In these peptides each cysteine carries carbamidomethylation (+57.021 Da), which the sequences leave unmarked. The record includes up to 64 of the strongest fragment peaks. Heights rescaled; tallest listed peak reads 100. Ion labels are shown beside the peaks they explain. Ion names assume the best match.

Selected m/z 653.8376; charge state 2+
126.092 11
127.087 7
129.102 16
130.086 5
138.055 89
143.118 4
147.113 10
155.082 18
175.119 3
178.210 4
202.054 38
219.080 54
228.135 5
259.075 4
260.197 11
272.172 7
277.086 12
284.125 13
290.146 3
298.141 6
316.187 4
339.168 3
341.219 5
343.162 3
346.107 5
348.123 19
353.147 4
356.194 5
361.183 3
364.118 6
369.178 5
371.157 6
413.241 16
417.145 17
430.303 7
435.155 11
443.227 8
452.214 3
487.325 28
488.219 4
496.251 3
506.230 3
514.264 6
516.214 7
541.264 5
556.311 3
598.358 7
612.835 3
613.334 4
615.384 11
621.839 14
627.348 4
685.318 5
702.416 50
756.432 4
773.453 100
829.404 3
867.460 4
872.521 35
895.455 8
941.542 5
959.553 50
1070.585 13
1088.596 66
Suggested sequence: no reliable match
Observed mass: 1305.661 Da

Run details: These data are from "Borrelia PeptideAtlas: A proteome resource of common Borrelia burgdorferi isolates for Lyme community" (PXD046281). The sample is from Borreliella burgdorferi. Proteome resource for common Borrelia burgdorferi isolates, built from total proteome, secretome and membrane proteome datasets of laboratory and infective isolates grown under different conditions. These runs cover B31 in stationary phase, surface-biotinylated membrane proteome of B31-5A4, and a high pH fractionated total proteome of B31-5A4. Conditions of this sample: run type: fraction series; strain: B31-5A4; extract: total proteome, high pH reversed-phase fractionation; fraction: fraction 13.